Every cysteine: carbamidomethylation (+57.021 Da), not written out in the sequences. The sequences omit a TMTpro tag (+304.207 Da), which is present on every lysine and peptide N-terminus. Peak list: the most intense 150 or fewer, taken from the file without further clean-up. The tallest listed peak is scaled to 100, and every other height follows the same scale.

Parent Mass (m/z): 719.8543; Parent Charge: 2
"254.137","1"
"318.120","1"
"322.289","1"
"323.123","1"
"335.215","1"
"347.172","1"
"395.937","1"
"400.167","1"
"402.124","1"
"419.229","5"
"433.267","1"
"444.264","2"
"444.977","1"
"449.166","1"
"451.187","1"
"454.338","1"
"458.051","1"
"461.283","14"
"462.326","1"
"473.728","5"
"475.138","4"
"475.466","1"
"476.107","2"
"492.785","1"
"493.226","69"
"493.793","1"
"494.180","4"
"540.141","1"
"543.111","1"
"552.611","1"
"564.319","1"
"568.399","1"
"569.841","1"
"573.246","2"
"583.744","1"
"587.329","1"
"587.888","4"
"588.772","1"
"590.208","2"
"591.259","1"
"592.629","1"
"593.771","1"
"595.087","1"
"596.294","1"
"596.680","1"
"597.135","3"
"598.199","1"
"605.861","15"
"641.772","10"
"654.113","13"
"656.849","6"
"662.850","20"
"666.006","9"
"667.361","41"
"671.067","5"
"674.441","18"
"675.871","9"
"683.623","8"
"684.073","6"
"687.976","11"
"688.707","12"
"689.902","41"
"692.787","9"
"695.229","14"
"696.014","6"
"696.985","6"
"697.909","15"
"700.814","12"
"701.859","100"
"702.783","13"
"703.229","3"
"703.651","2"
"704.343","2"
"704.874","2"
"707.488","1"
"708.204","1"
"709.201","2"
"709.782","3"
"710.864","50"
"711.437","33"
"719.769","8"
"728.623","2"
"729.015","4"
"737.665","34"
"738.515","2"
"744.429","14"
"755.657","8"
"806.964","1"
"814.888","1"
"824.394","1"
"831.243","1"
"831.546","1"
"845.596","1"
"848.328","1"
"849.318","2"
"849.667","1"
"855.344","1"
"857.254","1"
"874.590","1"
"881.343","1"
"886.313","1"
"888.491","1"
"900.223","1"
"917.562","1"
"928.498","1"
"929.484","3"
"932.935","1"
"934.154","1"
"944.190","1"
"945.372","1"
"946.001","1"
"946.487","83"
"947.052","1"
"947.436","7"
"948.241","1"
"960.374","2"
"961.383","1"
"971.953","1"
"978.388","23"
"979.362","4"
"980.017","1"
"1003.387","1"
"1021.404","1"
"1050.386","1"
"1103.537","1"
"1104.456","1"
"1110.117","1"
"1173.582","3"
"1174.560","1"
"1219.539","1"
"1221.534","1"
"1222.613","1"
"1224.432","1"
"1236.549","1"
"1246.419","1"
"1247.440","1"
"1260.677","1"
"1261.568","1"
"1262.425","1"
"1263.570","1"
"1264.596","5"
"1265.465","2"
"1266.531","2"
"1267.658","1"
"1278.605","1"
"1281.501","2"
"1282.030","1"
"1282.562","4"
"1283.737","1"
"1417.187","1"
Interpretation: RPGESDGTCR
Chance of being right: 90%
Elemental formula: C50[13C]7H96N18[15N]2O21S
Calculated mass: 1437.6955 Da
Mass error: -1.0 ppm
Intensity explained: 14%
Cleavages seen: 5 of 9
Neutral mass: 1437.694 Da
Stretches of unproven order: G3-E4, S5-D6, G7-C9
Fragment matches: {"318.120": "y2-NH3", "744.429": "b4", "881.343": "y8", "946.487": "b6", "960.374": "y9-H2O", "961.383": "y9-H2O 13C", "978.388": "y9", "1264.596": "b9"}

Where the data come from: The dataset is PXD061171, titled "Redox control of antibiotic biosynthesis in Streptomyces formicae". The sample was taken from Streptomyces formicae. Recorded for this sample: material: whole-cell biomass; medium: SFM agar; time: 5 days growth. Proteolysis: trypsin. Instrument = Orbitrap Eclipse; fragmentation = CID.